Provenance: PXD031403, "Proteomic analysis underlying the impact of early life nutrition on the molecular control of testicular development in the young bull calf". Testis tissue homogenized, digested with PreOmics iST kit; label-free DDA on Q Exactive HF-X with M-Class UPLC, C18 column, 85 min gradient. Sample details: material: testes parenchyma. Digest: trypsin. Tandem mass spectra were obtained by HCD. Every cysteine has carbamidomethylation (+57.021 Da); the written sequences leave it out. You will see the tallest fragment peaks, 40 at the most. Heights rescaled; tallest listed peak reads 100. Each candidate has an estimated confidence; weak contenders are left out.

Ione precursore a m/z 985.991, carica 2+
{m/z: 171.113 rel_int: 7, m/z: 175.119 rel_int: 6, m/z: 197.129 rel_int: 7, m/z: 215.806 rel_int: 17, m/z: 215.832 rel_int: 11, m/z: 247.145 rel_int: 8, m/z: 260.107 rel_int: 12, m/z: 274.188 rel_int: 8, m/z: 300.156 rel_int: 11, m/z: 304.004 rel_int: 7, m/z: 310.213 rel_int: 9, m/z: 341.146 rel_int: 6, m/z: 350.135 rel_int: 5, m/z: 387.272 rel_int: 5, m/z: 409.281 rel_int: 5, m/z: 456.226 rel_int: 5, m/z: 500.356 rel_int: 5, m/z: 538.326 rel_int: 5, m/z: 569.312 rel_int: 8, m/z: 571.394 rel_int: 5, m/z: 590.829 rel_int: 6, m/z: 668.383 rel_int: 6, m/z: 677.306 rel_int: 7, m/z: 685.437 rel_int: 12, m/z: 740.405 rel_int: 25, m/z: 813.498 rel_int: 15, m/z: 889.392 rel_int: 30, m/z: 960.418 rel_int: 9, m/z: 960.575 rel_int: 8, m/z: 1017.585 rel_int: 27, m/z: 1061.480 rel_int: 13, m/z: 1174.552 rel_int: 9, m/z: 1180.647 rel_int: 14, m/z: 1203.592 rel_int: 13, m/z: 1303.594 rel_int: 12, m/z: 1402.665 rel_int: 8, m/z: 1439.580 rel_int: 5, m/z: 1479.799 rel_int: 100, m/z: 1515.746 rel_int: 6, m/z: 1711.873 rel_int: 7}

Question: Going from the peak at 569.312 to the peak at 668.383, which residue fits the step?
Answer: Observed 99.071, residue mass 99.068, matched to valine (V).

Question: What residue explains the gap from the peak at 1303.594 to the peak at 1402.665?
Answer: The match is valine (V): gap 99.071, residue mass 99.068.

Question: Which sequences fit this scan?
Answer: VCPVLVELTAPDSNDDVK
Certainty: almost certain

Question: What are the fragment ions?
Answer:
b2	260.107
int(PVL)	310.213
int(PVLV)	409.281
b4	456.226
int(PVLVE)	538.326
b5	569.312
b6	668.383
y6	677.306
y8	889.392
y9	960.418
y10	1061.480
y11	1174.552
y12	1303.594
y13	1402.665
y14	1515.746
y16	1711.873

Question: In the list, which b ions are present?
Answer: b2, b4, b5 and b6.

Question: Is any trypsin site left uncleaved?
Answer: There are none.

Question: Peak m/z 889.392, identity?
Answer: m/z 889.392 is labelled y8, which refers to the last 8 residues (PDSNDDVK), charge 1+.